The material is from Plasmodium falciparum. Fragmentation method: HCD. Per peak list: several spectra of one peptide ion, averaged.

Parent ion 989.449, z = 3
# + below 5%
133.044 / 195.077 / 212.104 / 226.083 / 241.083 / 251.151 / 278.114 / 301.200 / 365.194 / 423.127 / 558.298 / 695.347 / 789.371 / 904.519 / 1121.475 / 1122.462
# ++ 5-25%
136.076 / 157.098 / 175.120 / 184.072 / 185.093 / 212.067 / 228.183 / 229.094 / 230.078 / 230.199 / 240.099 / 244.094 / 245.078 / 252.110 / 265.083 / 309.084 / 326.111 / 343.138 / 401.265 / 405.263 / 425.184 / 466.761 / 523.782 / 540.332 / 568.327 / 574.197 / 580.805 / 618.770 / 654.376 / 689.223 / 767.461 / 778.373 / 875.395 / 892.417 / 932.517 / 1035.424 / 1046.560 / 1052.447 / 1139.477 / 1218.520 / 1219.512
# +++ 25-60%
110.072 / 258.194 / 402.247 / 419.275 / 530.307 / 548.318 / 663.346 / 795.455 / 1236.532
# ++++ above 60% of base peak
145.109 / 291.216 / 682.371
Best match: (+144.10)-IFYNIHNNNNNNNPSC(+57.02)NDDEQK(+144.10)
ID confidence: 99%
Modifications: an iTRAQ 4-plex tag on the N-terminus, carbamidomethylation on C16 and an iTRAQ 4-plex tag on K22
Calculated mass: 2965.3253 Da
Bonds covered: 17 of 21
Fragment assignments: 682.37 -> b4 | 291.22 -> y1 | 145.11 -> tag ion | 110.07 -> immonium H | 795.46 -> b5 | 548.32 -> y3 | 1236.53 -> y9 | 663.35 -> y4 | 530.31 -> y3-H2O | 402.25 -> y2-NH3 | 258.19 -> b1 | 419.28 -> y2 | 405.26 -> b2 | 568.33 -> b3 | 230.20 -> a1 | 892.42 -> y6 | 1052.45 -> y7 | 778.37 -> y5 | 229.09 -> int(NN) | 1139.48 -> y8 | 401.27 -> y2-H2O | 540.33 -> a3 | 252.11 -> int(HN) | 523.78 -> b7 2+ | 654.38 -> a4 | 136.08 -> immonium Y | 767.46 -> a5 | 932.52 -> b6 | 1219.51 -> y9-NH3 | 466.76 -> b6 2+ | 230.08 -> int(ND) | 618.77 -> y9 2+ | 425.18 -> int(FYN) | 1218.52 -> y9-H2O | 1035.42 -> y7-NH3 | 580.81 -> b8 2+ | 689.22 -> int(PSC(+57.02)NDD) | 245.08 -> int(DE) | 157.10 -> int(PS-CO) | 185.09 -> int(PS) | 1046.56 -> b7 | 574.20 -> int(PSC(+57.02)ND) | 875.40 -> y6-NH3 | 343.14 -> int(NNN) | 1121.48 -> y8-H2O | 904.52 -> a6 | 365.19 -> int(NIH) | 278.11 -> int(YN) | 133.04 -> immonium C(cam) | 212.10 -> int(NP) | 251.15 -> int(IH) | 1122.46 -> y8-NH3